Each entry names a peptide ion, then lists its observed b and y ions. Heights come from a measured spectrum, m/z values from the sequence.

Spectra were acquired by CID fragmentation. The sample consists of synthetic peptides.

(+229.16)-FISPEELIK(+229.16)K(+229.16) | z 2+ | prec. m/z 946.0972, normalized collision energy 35
376.2757	170	y1
377.2386	460	b1
490.3227	420	b2
544.8758	40	y5++
577.3547	509	b3
609.3971	10	y6++
657.9235	280	y7++
701.4395	230	y8++
733.5336	450	y2
758.4630	430	b9++
803.4501	200	b5
846.6177	220	y3
959.7018	250	y4
1045.5768	220	b7
1088.7444	230	y5
1158.6608	250	b8
1217.7870	60	y6
1314.8397	999	y7
1401.8717	739	y8
1514.9558	320	y9
1515.9187	330	b9

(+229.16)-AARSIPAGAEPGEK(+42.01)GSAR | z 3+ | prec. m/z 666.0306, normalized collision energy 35
264.6764	30	b3++
301.2073	20	b1
308.1924	40	b4++
333.1881	10	y3
364.7345	30	b5++
372.2444	20	b2
390.2096	70	y4
413.2608	40	b6++
422.2196	250	y8++
448.7794	30	b7++
477.2901	100	b8++
486.7409	20	y9++
512.8087	170	b9++
560.3151	190	y5
577.3300	999	b10++
586.2888	10	y12++
615.3776	10	b4
625.8564	50	b11++
634.8151	80	y13++
654.3671	60	b12++
689.3577	40	y6
718.8884	230	b13++
728.4617	70	b5
746.3792	120	y7
803.9412	90	b14++
812.9237	20	y16++
825.5144	30	b6
832.4519	50	b15++
843.4319	709	y8
848.4423	20	y17++
875.9679	50	b16++
896.5515	30	b7
911.4865	70	b17++
953.5730	20	b8
972.4745	40	y9
1024.6101	50	b9
1043.5116	20	y10
1100.5331	40	y11
1153.6527	140	b10
1171.5702	10	y12
1268.6229	40	y13

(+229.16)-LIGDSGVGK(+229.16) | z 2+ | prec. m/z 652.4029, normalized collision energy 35
295.1972	10	y4++
343.2543	410	b1
376.2757	90	y1
433.2972	250	y2
456.3383	280	b2
513.3598	80	b3
532.3656	70	y3
589.3871	160	y4
628.3867	979	b4
676.4191	999	y5
715.4188	80	b5
772.4402	70	b6
791.4460	90	y6
848.4675	490	y7
871.5087	130	b7
928.5301	50	b8
961.5516	420	y8

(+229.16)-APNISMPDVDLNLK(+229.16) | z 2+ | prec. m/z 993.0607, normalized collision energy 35
301.2073	110	b1
376.2757	130	y1
489.3598	100	y2
512.3030	100	b3
571.8346	30	y8++
603.4027	110	y3
625.3871	160	b4
712.4191	280	b5
716.4868	599	y4
831.5137	140	y5
842.9607	20	y13++
843.4596	490	b6
930.5822	380	y6
940.5123	20	b7
1045.6091	40	y7
1055.5393	310	b8
1142.6619	999	y8
1154.6077	50	b9
1269.6346	370	b10
1273.7024	170	y9
1360.7344	300	y10
1382.7188	50	b11
1473.8185	50	y11
1496.7616	60	b12
1587.8613	10	y12
1609.8457	60	b13
1684.9142	300	y13

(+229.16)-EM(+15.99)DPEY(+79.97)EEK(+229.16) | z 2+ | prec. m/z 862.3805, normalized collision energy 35
359.2128	50	b1
376.2757	70	y1
505.3183	50	y2
506.2482	30	b2
621.2751	569	b3
634.3609	20	y3
847.3705	40	b5
877.3906	50	y4
1006.4332	30	y5
1103.4860	999	y6
1218.5129	40	y7
1219.4427	40	b7
1348.4854	40	b8
1365.5483	20	y8

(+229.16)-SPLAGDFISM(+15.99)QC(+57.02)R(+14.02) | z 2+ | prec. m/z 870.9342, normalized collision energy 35
317.2022	270	b1
414.2550	20	b2
477.2238	50	y3
486.2255	20	y7++
527.3391	180	b3
543.7390	10	y8++
572.2497	40	y9++
598.3762	200	b4
607.7682	80	y10++
624.2592	60	y4
655.3976	120	b5
664.3103	10	y11++
711.2913	120	y5
712.8367	150	y12++
770.4246	999	b6
824.3753	160	y6
917.4930	110	b7
971.4437	410	y7
1030.5770	300	b8
1086.4707	40	y8
1117.6091	70	b9
1143.4922	200	y9
1214.5293	110	y10
1264.6445	70	b10
1327.6133	40	y11
1392.7031	40	b11
1424.6661	310	y12
1552.7338	70	b12

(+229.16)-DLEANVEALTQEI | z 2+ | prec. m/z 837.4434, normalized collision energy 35
389.2031	20	y3
490.2508	70	y4
587.3238	30	b3
603.3348	30	y5
658.3609	30	b4
674.3719	50	y6
772.4039	999	b5
803.4146	70	y7
871.4723	100	b6
1000.5148	110	b7
1016.5259	20	y9
1071.5520	100	b8
1087.5630	20	y10
1184.6360	250	b9
1285.6837	80	b10
1413.7423	20	b11

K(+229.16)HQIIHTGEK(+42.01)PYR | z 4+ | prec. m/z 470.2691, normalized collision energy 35
175.1190	20	y1
218.1212	20	y3++
248.1657	500	b2++
303.1739	130	y4++
312.1950	310	b3++
329.5414	30	b6+++
338.1823	30	y2
363.2240	30	b7+++
367.6952	30	y5++
368.7370	60	b4++
381.5366	20	y9+++
382.2311	40	b8+++
396.2060	20	y6++
419.2313	90	y10+++
425.2790	120	b5++
435.2350	250	y3
446.7298	140	y7++
461.9175	999	y11+++
481.9472	90	b10+++
493.8085	170	b6++
495.3241	190	b2
507.6038	70	y12+++
514.2981	10	b11+++
515.2593	60	y8++
544.3323	30	b7++
568.6525	30	b12+++
571.8013	60	y9++
572.8431	20	b8++
605.3406	70	y4
623.3827	30	b3
628.3433	210	y10++
637.3644	60	b9++
692.3726	240	y11++
722.4171	30	b10++
734.3832	40	y5
736.4667	10	b4
760.9020	10	y12++
791.4046	60	y6
849.5508	20	b5
892.4523	30	y7

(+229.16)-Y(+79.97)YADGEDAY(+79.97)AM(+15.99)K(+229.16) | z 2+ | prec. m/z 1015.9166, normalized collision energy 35
376.2757	110	y1
473.1999	90	b1
523.3112	30	y2
576.7459	10	y7++
594.3483	50	y3
636.2632	70	b2
707.3003	80	b3
822.3273	999	b4
837.3779	50	y4
879.3487	40	b5
908.4150	340	y5
1008.3913	30	b6
1023.4420	40	y6
1123.4182	430	b7
1194.4553	60	b8
1209.5060	579	y8
1324.5330	50	y9
1395.5701	30	y10
1437.4850	80	b9
1508.5221	40	b10
1558.6334	50	y11
1655.5575	40	b11

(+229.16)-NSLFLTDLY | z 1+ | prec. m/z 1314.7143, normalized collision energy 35
431.2452	50	b2
544.3292	130	b3
691.3976	260	b4
804.4817	250	b5
905.5294	160	b6
1020.5563	999	b7
1133.6404	529	b8

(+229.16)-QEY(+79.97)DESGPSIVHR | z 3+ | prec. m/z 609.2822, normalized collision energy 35
175.1190	90	y1
262.6688	30	y4++
306.1848	30	y5++
312.1779	240	y2
354.7112	999	y6++
358.2288	100	b1
383.2219	519	y7++
411.2463	569	y3
426.7379	519	y8++
487.2714	260	b2
491.2592	300	y9++
524.3303	340	y4
548.7727	80	y10++
670.2875	60	y11++
708.4152	490	y6
730.3010	240	b3
734.8088	30	y12++
765.4366	340	y7
826.3638	420	b12++
845.3280	509	b4
852.4686	140	y8
974.3705	410	b5
981.5112	30	y9
1061.4026	220	b6
1118.4241	240	b7
1514.6614	20	b11

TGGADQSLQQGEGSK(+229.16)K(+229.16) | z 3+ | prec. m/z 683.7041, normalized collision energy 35
216.0979	50	b3
287.1350	60	b4
367.2704	110	y2++
376.2757	160	y1
402.1619	220	b5
410.7865	100	y3++
439.2972	649	y4++
503.8185	160	y5++
530.2205	100	b6
532.3292	869	y6++
596.3585	839	y7++
617.2526	60	b7
660.3878	969	y8++
716.9298	569	y9++
730.3366	100	b8
760.4459	999	y10++
820.5657	20	y3
824.4752	500	y11++
837.4182	110	b15++
858.3952	90	b9
877.5871	20	y4
881.9886	519	y12++
917.5071	40	y13++
946.0179	100	y14++
974.5286	20	y15++
986.4537	110	b10
1043.4752	10	b11
1063.6511	20	y6
1172.5178	70	b12
1229.5393	10	b13

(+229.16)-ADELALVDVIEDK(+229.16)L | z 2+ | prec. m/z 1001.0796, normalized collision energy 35
416.2343	245	b2
489.3598	326	y2
530.8080	163	y7++
545.2769	347	b3
580.3422	20	y8++
604.3867	163	y3
658.3609	408	b4
729.3980	591	b5
733.4293	183	y4
793.4661	82	y12++
842.4821	795	b6
846.5134	326	y5
850.9796	41	y13++
935.5323	999	b13++
941.5505	448	b7
945.5818	775	y6
1056.5775	387	b8
1060.6088	163	y7
1155.6459	204	b9
1159.6771	285	y8
1268.7300	82	b10
1272.7612	102	y9
1343.7983	122	y10
1397.7726	61	b11
1456.8824	82	y11
1512.7994	204	b12
1585.9250	143	y12